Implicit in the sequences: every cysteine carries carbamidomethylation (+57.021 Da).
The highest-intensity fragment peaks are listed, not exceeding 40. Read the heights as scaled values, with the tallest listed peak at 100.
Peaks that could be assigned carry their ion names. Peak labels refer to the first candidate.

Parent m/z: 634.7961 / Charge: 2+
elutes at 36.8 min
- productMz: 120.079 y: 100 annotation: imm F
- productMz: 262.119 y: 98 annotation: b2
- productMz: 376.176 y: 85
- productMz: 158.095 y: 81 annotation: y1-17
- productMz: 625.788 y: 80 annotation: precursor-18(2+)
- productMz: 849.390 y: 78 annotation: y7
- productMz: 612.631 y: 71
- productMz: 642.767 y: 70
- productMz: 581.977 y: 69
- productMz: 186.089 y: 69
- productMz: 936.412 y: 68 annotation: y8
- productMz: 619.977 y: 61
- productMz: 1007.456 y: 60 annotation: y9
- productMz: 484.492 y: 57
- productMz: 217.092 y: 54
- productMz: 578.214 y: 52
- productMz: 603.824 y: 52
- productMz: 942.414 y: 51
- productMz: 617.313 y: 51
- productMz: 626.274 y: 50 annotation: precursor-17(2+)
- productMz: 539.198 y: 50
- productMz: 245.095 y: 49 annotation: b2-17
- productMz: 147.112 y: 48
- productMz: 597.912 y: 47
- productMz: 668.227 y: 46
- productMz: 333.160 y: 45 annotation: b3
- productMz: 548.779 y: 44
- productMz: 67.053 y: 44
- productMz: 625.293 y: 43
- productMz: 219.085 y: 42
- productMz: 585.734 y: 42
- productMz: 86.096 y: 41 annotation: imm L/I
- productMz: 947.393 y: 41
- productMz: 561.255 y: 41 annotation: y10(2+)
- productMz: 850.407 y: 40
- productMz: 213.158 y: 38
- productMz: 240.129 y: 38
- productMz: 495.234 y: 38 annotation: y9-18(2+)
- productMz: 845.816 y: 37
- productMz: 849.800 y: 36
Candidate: FNASDETESLR
Conf.: high, 90%
Not ruled out: none in contention
Mods: none
Molecular formula: C52H81N15O22
Calculated monoisotopic mass: 1267.5681 Da
Error: +7.6 ppm
Explained intensity: 38%
Backbone bonds with an ion: 4 of 10
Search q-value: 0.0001
Source protein: Acetyltransferase (maa, I3R7V8)
Species: Haloferax mediterranei
Observed mass: 1267.578 Da

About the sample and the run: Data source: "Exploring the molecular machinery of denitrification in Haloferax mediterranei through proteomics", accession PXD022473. Species: Haloferax mediterranei ATCC 33500. Conditions of this sample: strain: R-4 (ATCC 33500); material: membrane fraction (detergent micelles); genotype: wild type; treatment: anaerobic with 50 mM nitrate (denitrifying); time: 6 days anaerobic incubation; medium: 20% salt water with 0.5% yeast extract; extract: Triton X-100 solubilised membrane proteins; method: reversed-phase peptide LC, positive ESI QTOF, Auto MS/MS. Protein digestion was performed with trypsin. Fragmentation was carried out by CID.